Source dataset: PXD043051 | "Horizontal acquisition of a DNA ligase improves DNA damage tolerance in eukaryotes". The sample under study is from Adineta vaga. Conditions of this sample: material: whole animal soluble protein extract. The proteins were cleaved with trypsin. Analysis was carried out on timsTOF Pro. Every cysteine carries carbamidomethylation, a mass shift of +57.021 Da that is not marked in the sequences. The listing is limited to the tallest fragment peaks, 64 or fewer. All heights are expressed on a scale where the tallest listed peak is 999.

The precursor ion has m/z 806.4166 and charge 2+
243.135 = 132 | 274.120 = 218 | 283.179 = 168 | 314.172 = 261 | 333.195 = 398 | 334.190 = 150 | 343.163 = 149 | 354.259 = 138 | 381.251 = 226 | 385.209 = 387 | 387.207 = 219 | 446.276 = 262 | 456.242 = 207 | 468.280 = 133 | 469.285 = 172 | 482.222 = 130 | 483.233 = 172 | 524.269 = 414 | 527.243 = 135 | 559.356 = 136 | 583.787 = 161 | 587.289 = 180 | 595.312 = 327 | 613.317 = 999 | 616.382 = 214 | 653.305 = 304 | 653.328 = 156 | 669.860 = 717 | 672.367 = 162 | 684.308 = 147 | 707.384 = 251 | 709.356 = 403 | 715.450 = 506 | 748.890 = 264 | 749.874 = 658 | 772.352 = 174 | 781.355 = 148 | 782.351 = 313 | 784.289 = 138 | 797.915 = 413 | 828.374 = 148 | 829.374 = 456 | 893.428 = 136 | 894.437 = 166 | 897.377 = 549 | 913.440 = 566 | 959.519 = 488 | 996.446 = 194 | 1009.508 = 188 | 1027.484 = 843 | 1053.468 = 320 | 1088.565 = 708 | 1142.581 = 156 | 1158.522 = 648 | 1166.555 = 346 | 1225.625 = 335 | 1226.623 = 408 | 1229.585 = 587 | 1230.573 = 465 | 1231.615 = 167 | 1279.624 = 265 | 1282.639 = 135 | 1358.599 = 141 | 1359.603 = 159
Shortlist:
  ICIHEEDVGLLWK (70%)
  ICLHEEDVGILWK (30%)
These differ only by I and L, which have the same mass.
Peak assignments for the leading candidate: 333.20 = y2; 446.28 = y3; 559.36 = y4; 616.38 = y5; 715.45 = y6; 959.52 = y8; 1088.57 = y9; 1225.63 = y10; 613.32 = y10^2; 669.86 = y11^2; 749.87 = y12^2; 274.12 = b2; 387.21 = b3; 524.27 = b4; 653.31 = b5; 782.35 = b6; 897.38 = b7; 996.45 = b8; 1053.47 = b9; 527.24 = b9^2; 1166.56 = b10; 583.79 = b10^2; 1279.62 = b11; 385.21 = internal DVGL; 1226.62 = y10+i